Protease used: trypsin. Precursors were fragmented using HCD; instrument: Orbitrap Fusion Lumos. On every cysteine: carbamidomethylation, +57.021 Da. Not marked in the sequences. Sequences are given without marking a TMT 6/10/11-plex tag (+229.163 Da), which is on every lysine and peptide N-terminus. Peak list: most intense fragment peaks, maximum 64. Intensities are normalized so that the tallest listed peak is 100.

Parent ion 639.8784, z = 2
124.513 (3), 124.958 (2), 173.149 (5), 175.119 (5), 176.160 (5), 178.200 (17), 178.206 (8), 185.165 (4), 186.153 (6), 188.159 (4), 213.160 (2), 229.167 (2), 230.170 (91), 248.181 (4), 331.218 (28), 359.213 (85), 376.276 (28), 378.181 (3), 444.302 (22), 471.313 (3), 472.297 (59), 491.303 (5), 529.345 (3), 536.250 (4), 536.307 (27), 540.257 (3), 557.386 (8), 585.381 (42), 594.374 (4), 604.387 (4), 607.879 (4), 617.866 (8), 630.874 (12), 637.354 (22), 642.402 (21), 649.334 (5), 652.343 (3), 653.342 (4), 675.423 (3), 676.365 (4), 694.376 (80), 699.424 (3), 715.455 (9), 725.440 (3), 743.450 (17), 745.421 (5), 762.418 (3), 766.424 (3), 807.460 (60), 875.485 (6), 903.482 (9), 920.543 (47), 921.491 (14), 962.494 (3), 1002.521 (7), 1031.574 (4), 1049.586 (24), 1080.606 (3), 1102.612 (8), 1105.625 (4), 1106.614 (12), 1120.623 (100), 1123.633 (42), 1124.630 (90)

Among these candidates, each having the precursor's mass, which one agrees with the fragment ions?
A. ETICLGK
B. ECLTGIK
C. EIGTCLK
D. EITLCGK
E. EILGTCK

Final answer: E, EILGTCK. The matched b and y ions number 4 for A, 4 for B, 6 for C, 6 for D and 12 for E.

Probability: 0.99
Fragment assignments: 230.170 -> whole tag | 359.213 -> b1 | 694.376 -> y4 | 807.460 -> y5 | 472.297 -> b2 | 920.543 -> y6 | 585.381 -> b3 | 376.276 -> y1 | 331.218 -> a1 | 536.307 -> y2 | 444.302 -> a2 | 637.354 -> y3 | 642.402 -> b4 | 743.450 -> b5 | 630.874 -> prec-H2O^2 | 715.455 -> a5 | 903.482 -> b6 | 557.386 -> a3 | 875.485 -> a6 | 676.365 -> y4-H2O | 725.440 -> b5-H2O